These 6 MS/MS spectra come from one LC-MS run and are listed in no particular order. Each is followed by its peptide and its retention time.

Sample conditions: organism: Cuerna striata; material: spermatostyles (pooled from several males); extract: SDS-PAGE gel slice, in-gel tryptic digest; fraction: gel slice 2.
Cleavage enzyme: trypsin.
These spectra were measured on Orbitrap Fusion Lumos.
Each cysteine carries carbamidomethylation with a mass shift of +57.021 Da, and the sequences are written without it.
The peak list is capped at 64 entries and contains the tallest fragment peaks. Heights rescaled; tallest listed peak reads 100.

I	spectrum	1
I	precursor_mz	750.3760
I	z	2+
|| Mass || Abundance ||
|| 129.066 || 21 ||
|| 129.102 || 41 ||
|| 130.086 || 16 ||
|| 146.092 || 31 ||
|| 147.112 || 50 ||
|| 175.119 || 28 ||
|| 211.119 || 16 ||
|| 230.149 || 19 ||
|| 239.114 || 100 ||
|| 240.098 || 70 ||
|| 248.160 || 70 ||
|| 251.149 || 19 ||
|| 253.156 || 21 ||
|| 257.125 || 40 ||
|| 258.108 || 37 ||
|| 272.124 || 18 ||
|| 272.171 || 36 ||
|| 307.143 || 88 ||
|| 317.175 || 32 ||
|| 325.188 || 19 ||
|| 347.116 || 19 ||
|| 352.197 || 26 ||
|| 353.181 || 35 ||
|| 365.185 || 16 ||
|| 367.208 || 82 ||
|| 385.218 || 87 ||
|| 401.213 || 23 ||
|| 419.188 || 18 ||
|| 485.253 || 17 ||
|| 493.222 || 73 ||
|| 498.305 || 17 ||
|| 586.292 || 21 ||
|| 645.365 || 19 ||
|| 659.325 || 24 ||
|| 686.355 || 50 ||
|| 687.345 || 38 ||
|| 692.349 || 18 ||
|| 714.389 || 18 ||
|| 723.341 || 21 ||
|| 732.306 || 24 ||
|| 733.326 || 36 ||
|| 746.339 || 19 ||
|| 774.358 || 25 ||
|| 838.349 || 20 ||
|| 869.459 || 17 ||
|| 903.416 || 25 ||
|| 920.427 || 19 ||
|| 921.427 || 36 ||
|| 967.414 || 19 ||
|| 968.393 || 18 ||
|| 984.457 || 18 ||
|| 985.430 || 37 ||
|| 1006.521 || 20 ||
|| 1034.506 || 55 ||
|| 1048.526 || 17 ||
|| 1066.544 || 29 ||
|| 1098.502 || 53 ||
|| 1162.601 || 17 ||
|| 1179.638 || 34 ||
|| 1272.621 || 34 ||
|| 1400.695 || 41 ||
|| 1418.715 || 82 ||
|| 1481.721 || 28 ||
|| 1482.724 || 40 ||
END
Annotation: 147.112 is y(1) +K | 248.160 is y(2) +T | 385.218 is y(3) +H | 498.305 is y(4) +I | 645.365 is y(5) +F | 869.459 is y(7) +HS | 686.355 is y(11)++ | 257.125 is b(2) +QQ | 129.102 is y(1)-H2O | 130.086 is y(1)-NH3 | 230.149 is y(2)-H2O | 367.208 is y(3)-H2O | 714.389 is y(6)-H2O | 1066.544 is y(9)-CH4SO | 239.114 is b(2)-H2O | 240.098 is b(2)-NH3 | 352.197 is b(3)-H2O | 353.181 is b(3)-NH3 | 838.349 is b(7)-NH3 | 419.188 is b(7)-H2O++ | 985.430 is b(8)-NH3 | 493.222 is b(8)-NH3++ | 1098.502 is b(9)-NH3 | 251.149 is IH internal | 485.253 is HSFI internal
Candidates, best first:
1. QQLM[Oxidation]NHSFIHTK: very strong
tR = 36.8 min

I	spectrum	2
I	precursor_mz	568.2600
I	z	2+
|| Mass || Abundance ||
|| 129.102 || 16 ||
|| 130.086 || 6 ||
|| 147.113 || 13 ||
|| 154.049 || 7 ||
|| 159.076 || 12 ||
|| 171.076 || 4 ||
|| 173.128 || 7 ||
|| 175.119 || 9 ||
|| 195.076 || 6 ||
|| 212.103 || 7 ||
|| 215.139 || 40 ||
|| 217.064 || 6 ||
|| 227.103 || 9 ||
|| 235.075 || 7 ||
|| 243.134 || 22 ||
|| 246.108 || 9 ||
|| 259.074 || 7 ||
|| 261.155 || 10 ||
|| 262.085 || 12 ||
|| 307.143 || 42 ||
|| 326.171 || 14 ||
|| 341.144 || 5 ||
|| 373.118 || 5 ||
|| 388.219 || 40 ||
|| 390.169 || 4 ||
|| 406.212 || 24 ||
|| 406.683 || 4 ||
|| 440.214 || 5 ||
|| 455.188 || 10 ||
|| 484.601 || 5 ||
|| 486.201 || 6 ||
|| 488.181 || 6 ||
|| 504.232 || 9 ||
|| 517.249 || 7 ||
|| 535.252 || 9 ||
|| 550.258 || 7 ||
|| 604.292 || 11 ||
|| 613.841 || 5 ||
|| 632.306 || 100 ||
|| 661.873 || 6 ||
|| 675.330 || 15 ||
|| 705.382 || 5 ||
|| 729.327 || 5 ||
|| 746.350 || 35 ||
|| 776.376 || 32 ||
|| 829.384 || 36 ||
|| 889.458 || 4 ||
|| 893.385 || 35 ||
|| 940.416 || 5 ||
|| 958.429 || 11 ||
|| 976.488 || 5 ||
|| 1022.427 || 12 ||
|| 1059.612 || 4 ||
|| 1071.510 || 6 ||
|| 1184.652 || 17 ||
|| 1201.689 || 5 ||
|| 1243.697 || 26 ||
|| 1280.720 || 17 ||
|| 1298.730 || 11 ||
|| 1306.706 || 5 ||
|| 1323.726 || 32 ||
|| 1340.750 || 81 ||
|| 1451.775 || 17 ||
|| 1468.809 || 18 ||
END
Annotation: 147.113 is y(1) +K | 307.143 is y(2) +C | 406.212 is y(3) +V | 535.252 is y(4) +E | 632.306 is y(5) +P | 746.350 is y(6) +N | 893.385 is y(7) +M[Oxidation] | 1022.427 is y(8) +E | 243.134 is b(2) +LE | 390.169 is b(3) +M[Oxidation] | 829.384 is b(7) | 129.102 is y(1)-H2O | 130.086 is y(1)-NH3 | 517.249 is y(4)-H2O | 729.327 is y(6)-NH3 | 958.429 is y(8)-CH4SO | 326.171 is b(3)-CH4SO | 440.214 is b(4)-CH4SO | 486.201 is b(4)-H2O | 215.139 is a(2) | 212.103 is NP internal | 227.103 is PE internal | 262.085 is M[Oxidation]N internal | 341.144 is NPE internal | 488.181 is EM[Oxidation]NP internal
Candidates, best first:
1. LEM[Oxidation]NPEVCK: very strong
Further peaks fit a co-eluting peptide: SASLTASEPGSK [z=2] - 159.076 is b(2) | 246.108 is b(3) | 388.219 is y(4) | 604.292 is y(6) | 675.330 is y(7) | 776.376 is y(8) | 889.458 is y(9) | 976.488 is y(10)
tR = 34.5 min

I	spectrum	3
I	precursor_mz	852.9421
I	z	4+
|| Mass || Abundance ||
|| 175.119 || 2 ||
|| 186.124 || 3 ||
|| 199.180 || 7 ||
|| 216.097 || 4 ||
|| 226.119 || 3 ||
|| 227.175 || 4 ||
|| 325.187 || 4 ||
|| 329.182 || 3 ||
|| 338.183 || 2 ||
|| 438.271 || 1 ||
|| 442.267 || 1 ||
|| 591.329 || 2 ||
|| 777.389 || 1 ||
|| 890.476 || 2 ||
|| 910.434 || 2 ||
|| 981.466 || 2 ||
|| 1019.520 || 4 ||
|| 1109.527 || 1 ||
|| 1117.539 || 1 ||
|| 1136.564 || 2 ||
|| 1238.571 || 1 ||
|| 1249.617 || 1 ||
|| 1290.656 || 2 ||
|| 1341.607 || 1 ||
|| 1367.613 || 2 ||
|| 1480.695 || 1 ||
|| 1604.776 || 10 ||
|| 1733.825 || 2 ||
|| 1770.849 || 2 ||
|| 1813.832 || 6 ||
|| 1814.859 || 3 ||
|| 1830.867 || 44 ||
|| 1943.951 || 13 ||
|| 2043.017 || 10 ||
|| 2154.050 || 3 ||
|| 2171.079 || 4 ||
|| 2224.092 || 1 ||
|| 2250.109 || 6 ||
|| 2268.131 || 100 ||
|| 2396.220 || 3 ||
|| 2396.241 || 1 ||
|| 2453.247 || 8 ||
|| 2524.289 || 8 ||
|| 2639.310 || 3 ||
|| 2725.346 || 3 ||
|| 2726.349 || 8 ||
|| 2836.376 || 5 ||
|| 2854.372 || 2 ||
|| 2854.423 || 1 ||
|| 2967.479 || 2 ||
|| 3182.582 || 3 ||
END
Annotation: 175.119 is y(1) +R | 591.329 is y(5) | 777.389 is y(7) +GE | 890.476 is y(8) +L | 1019.520 is y(9) +E | 1290.656 is y(11) +RD | 1604.776 is y(14) +GQE | 1733.825 is y(15) +E | 1830.867 is y(16) +P | 1943.951 is y(17) +I | 2043.017 is y(18) +V | 2171.079 is y(19) +Q | 2268.131 is y(20) +P | 2396.220 is y(21) +K | 2453.247 is y(22) +G | 2524.289 is y(23) +A | 2639.310 is y(24) +D | 2726.349 is y(25) +S | 2854.423 is y(26) +Q | 2967.479 is y(27) +L | 3182.582 is y(29) +TN | 227.175 is b(2) +LL | 442.267 is b(4) +TN | 1813.832 is y(16)-NH3 | 2154.050 is y(19)-NH3 | 2250.109 is y(20)-H2O | 2836.376 is y(26)-H2O | 199.180 is a(2) | 186.124 is GK internal | 216.097 is TN internal | 226.119 is PQ internal | 325.187 is PQV internal | 329.182 is LTN internal | 438.271 is PQVI internal
Candidates, best first:
1. LLTNLQSDAGKPQVIPEGQERDELGETLMAR: very strong
Further peaks fit a co-eluting peptide: LLIEEQATQLDDYR [z=2] - 338.183 is y(2) | 910.434 is y(7) | 981.466 is y(8) | 1109.527 is y(9) | 1238.571 is y(10) | 1367.613 is y(11) | 1480.695 is y(12)
tR = 81.5 min

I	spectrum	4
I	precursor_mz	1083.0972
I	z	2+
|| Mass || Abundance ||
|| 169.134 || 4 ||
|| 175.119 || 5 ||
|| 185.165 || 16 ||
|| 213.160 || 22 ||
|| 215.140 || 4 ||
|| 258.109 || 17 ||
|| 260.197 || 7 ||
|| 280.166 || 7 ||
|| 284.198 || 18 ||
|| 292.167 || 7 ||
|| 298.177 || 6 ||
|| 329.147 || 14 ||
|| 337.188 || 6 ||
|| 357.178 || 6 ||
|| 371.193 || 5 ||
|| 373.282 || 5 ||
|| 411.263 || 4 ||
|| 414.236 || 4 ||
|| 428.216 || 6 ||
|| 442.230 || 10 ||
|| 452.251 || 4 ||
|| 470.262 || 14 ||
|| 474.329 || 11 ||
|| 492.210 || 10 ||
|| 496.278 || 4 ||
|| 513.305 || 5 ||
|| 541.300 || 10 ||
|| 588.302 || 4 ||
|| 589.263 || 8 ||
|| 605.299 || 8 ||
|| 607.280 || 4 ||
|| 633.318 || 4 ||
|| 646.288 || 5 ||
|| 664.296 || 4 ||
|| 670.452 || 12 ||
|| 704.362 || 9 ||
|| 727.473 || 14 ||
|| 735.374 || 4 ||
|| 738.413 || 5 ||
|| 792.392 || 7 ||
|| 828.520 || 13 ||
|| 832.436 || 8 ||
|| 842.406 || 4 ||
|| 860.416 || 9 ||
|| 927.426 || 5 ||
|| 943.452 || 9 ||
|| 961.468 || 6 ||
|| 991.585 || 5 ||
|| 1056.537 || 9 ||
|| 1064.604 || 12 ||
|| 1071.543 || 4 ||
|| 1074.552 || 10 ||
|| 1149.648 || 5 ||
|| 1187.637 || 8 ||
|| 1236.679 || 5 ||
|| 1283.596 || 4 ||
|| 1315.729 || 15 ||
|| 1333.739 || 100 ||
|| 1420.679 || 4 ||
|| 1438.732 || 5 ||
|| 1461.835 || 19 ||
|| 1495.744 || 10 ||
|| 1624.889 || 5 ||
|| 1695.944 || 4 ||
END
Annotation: 260.197 is y(2) +IK | 373.282 is y(3) +L | 474.329 is y(4) +T | 670.452 is y(6) +PV | 727.473 is y(7) +G | 828.520 is y(8) +T | 991.585 is y(9) +Y | 1149.648 is y(11) +GT | 1236.679 is y(12) +S | 1333.739 is y(13) +P | 1461.835 is y(14) +K | 1624.889 is y(15) +Y | 1695.944 is y(16) +A | 213.160 is b(2) +LV | 284.198 is b(3) +A | 470.262 is b(5) +AD | 541.300 is b(6) +A | 704.362 is b(7) +Y | 1438.732 is b(14) | 1495.744 is b(15) +G | 1315.729 is y(13)-H2O | 452.251 is b(5)-H2O | 1056.537 is b(11)-NH3 | 185.165 is a(2) | 513.305 is a(6) | 215.140 is TL internal | 258.109 is AAD internal | 280.166 is PVT-H2O internal | 292.167 is YK internal | 298.177 is PVT internal | 329.147 is AADA internal | 357.178 is VAAD internal | 411.263 is PVTL internal
Candidates, best first:
1. LVAADAYKPSGTYTGPVTLIK: very strong
tR = 76.6 min

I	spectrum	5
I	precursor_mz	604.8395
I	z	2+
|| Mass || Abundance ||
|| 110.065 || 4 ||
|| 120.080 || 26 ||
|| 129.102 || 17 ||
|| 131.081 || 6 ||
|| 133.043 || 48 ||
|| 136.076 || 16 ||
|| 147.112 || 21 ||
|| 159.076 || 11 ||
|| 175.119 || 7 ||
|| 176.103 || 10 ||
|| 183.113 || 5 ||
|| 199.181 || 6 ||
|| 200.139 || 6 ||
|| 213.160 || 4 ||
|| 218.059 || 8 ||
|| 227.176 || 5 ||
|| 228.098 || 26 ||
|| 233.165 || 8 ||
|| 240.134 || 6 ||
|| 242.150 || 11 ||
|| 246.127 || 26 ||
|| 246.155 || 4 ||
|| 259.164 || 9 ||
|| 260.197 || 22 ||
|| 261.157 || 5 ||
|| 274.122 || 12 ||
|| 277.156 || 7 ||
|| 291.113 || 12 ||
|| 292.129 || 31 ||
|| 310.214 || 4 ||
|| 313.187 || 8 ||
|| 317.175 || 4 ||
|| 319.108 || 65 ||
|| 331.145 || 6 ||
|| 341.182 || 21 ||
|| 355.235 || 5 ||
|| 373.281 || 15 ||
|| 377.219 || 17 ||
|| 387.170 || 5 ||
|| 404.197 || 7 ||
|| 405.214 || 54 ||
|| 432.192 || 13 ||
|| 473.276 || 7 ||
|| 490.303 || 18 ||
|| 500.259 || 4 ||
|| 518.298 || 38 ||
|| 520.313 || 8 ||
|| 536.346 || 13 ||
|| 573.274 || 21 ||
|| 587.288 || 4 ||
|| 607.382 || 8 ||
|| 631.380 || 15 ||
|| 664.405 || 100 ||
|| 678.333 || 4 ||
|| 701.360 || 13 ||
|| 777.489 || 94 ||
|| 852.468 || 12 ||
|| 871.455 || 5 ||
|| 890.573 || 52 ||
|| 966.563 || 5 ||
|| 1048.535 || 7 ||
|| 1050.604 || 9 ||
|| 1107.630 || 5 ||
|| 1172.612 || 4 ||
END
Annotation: 147.112 is y(1) +K | 260.197 is y(2) +I | 373.281 is y(3) +L | 536.346 is y(4) +Y | 607.382 is y(5) +A | 664.405 is y(6) +G | 777.489 is y(7) +I | 890.573 is y(8) +L | 1050.604 is y(9) +C | 1107.630 is y(10) +G | 159.076 is b(2) +TG | 319.108 is b(3) +C | 432.192 is b(4) +L | 129.102 is y(1)-H2O | 131.081 is a(2) | 291.113 is a(3) | 404.197 is a(4) | 199.181 is LI-CO internal | 218.059 is GC internal | 227.176 is LI internal | 242.150 is IGA internal | 246.127 is CL-CO internal | 274.122 is CL internal | 277.156 is YL internal | 292.129 is GAY internal | 331.145 is GCL internal | 355.235 is LIGA internal | 405.214 is IGAY internal | 133.043 is imm(C(cam)) | 136.076 is imm(Y)
Candidates, best first:
1. TGCLIGAYLIK: very strong
tR = 83.4 min

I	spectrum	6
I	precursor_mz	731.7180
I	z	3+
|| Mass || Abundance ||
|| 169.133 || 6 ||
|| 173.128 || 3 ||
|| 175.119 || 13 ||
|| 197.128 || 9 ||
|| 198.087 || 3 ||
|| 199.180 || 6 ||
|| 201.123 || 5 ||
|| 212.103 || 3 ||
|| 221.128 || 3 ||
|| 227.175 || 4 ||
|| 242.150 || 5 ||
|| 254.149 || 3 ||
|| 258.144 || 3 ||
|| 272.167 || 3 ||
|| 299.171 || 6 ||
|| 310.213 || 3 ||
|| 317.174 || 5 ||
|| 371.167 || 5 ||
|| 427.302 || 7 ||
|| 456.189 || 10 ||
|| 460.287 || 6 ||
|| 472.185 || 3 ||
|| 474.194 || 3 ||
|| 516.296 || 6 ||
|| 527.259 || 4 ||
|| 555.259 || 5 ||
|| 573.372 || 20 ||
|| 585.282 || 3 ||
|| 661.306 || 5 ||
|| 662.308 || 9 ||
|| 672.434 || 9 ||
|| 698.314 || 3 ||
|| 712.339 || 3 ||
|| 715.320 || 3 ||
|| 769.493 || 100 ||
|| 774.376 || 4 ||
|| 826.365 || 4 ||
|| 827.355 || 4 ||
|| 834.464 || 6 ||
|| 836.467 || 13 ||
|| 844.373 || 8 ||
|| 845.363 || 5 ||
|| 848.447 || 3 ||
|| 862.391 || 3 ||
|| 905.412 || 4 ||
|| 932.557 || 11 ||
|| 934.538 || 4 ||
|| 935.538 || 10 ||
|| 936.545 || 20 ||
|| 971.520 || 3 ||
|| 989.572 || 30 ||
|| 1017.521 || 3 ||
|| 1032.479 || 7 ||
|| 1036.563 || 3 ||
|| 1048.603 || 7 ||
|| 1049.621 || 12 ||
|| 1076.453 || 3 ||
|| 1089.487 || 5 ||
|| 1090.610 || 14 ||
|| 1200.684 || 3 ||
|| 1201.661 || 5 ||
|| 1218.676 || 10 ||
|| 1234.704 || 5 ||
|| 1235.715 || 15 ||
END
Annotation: 175.119 is y(1) +R | 460.287 is y(4) +SVV | 573.372 is y(5) +L | 672.434 is y(6) +V | 769.493 is y(7) +P | 932.557 is y(8) +Y | 989.572 is y(9) +G | 1218.676 is y(11) +QT | 242.150 is b(2) +QI | 1200.684 is y(11)-H2O | 1201.661 is y(11)-NH3 | 844.373 is b(7)-H2O | 169.133 is PV-CO internal | 173.128 is LS-CO internal | 197.128 is PV internal | 201.123 is LS internal | 310.213 is PVL internal
Candidates, best first:
1. QIMDSWTLQTGYPVLSVVR: very strong
tR = 108.4 min